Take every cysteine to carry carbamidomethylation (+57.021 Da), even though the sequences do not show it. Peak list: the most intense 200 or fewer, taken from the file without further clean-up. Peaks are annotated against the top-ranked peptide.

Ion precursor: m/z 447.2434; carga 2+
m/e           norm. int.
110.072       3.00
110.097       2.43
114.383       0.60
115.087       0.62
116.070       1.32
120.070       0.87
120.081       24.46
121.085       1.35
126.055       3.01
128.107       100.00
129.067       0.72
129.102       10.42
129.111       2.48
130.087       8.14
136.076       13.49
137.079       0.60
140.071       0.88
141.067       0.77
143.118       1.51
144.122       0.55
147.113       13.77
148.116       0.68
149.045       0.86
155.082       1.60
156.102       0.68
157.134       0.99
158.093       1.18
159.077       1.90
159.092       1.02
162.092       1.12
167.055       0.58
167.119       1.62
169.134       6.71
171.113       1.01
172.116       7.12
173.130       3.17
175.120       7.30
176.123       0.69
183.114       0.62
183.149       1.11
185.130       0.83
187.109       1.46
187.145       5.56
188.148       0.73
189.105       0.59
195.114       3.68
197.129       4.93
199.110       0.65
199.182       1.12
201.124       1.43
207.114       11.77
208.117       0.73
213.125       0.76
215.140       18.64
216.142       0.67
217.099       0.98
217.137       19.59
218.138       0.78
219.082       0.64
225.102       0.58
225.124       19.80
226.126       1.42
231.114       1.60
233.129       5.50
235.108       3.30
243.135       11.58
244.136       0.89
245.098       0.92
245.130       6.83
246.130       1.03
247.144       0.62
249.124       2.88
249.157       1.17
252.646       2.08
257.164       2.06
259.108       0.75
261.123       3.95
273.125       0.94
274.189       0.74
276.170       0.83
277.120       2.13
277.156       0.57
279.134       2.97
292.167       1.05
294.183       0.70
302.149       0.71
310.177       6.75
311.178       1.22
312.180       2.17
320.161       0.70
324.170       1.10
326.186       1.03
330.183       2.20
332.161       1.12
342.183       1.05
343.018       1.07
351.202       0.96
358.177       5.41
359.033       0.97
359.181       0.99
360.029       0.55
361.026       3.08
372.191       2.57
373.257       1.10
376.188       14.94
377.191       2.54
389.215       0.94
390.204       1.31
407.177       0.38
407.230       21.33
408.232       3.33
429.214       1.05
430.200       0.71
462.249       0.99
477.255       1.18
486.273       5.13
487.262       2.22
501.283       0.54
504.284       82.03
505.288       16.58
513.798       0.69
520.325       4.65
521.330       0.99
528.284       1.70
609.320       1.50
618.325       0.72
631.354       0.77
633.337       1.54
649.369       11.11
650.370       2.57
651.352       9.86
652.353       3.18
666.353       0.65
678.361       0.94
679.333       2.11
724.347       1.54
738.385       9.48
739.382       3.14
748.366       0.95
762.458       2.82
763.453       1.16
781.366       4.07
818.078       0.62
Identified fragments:
128.107	a1
504.284	y4
120.081	F immonium
407.230	y3
225.124	b2-H2O
215.140	a2
505.288	y4 13C
147.113	y1
136.076	Y immonium
207.114	int(SF-CO)
243.135	b2
129.102	y1-H2O
651.352	y5
738.385	y6
130.087	y1-NH3
245.130	int(FP)
310.177	y2
233.129	int(PY-CO)
358.177	int(PPY)
486.273	y4-H2O
261.123	int(PY)
195.114	int(PP)
408.232	y3 13C
235.108	int(SF)
652.353	y5 13C
739.382	y6 13C
372.191	b3-H2O
129.111	a1 13C
487.262	b4
252.646	y4 2+
167.119	int(PP-CO)
226.126	b2-H2O 13C
121.085	F immonium 13C
390.204	b3
311.178	y2 13C
332.161	int(SFP)
342.183	int(FPP)
429.214	int(SFPP)
292.167	y2-H2O
359.181	int(PPY) 13C
217.099	int(SF-H2O)
244.136	b2 13C
208.117	int(SF-CO) 13C
148.116	y1 13C
156.102	b1
216.142	a2 13C
137.079	Y immonium 13C
Likeliest peptide: [+42.0106]-LSFPPYK, probable
Elemental formula: C45H64N8O11 | Theoretical neutral mass: 892.4695 Da | Matched intensity: 70% | Bonds covered: 6 of 6 | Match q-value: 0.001 | Source protein: Laminin subunit alpha-3 (LAMA3, Q16787) | Precursor neutral mass: 892.472 Da

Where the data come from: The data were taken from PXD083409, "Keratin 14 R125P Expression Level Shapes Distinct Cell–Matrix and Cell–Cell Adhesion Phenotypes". Source species: Homo sapiens. The protease used was trypsin. These spectra were measured on Q Exactive HF.